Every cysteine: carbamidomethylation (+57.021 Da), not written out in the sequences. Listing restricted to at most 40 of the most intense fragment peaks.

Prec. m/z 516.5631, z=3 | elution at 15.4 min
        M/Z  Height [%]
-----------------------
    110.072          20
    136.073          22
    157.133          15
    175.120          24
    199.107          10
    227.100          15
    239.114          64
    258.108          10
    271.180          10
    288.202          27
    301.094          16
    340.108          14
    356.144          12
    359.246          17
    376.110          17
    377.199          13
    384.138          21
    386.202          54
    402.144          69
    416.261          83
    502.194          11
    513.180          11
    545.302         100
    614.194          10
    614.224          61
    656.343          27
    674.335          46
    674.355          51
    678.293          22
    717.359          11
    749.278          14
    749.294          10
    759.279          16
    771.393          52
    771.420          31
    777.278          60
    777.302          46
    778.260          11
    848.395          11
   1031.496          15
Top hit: THM[Dioxidation]PDYPEEGALR (prob. 90%)
Modified residues: dioxidation on M3
Calculated monoisotopic mass: 1546.6722 Da
Neutral mass: 1546.667 Da
Stretches of unproven order: T1-H2, P4-D5, P7-E8, G10-A11
Peak labels: 110.072: immonium H, 136.073: immonium Y, 175.120: y1, 199.107: int. PE-CO, 227.100: int. PE, 239.114: b2, 258.108: int. EGA, 271.180: y2-NH3, 288.202: y2, 301.094: int. HM[Dioxidation], 356.144: int. PEE, 377.199: y7-H2O^2, 386.202: y7^2, 402.144: b3, 416.261: y4, 502.194: b8^2, 513.180: int. HM[Dioxidation]PD, 545.302: y5, 614.224: b5, 749.294: a6, 759.279: b6-H2O, 771.393: y7, 777.278: b6

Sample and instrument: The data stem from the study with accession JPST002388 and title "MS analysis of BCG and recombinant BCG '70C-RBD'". Recorded for this sample: organism: Mycobacterium bovis BCG; medium: Sauton medium; extract: SDS-PAGE gel band, in-gel trypsin digest. Cleaved with trypsin. Instrument for these spectra: TripleTOF 5600.